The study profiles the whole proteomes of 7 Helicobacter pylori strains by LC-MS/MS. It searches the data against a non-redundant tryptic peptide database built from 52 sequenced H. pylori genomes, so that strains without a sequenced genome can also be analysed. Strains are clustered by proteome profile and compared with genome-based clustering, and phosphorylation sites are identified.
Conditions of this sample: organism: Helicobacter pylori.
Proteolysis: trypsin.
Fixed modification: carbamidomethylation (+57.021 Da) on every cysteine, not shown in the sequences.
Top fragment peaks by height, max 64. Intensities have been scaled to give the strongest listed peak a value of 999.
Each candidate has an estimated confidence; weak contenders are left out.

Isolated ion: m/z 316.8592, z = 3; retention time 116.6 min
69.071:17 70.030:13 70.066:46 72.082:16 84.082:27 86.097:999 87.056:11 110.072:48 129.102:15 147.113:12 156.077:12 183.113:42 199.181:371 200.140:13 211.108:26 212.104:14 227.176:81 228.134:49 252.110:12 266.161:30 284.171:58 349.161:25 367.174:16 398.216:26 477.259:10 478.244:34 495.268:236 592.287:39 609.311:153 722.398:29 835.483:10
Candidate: LLINPNHK
Reliability: 0.99
Not ruled out: -
PTMs: none
Calculated monoisotopic mass: 947.5553 Da
Intensity explained: 94%
Backbone bonds with an ion: 7 of 7
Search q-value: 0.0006
Precursor neutral mass: 947.556 Da
Residues whose order the peaks leave open: none
Fragment ions: 86.10 = Imm-L/I, 199.18 = a(2), 495.27 = y(4), 609.31 = y(5), 227.18 = b(2), 284.17 = y(2), 228.13 = int. IN, 110.07 = Imm-H, 70.07 = Imm-P, 592.29 = y(5)-NH3, 478.24 = y(4)-NH3, 266.16 = y(2)-H2O, 722.40 = y(6), 84.08 = Imm-K-NH3, 398.22 = y(3), 349.16 = int. PNH, 129.10 = y(1)-H2O, 212.10 = int. NP, 200.14 = int. IN-CO, 252.11 = int. NH, 147.11 = y(1), 87.06 = Imm-N, 477.26 = y(4)-H2O, 835.48 = y(7)